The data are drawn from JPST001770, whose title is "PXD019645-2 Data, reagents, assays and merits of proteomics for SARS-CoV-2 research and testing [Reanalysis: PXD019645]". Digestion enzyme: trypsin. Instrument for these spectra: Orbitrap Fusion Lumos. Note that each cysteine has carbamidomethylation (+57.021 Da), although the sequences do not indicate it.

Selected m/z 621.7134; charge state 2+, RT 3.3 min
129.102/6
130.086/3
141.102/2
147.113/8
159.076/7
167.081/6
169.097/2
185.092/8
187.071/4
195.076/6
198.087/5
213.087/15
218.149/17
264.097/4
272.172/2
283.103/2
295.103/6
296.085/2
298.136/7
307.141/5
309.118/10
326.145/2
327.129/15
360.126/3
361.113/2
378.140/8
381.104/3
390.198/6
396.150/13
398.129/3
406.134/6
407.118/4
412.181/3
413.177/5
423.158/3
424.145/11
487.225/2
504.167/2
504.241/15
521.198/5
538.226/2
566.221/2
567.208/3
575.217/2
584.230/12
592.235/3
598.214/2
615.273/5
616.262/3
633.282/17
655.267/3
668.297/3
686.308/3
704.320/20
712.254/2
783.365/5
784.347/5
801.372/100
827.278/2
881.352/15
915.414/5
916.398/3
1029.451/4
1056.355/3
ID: DADNDNCMCK - 0.90
Mods: only the fixed ones
Molecular formula: C44H71N15O21S3
Error: +0.9 ppm
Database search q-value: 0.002
Peak identities:
129.102  y1-H2O
130.086  y1-NH3
147.113  y1
159.076  a2
187.071  b2
307.141  y2
398.129  b4-H2O
598.214  y4
712.254  y5
827.278  y6
1056.355  y8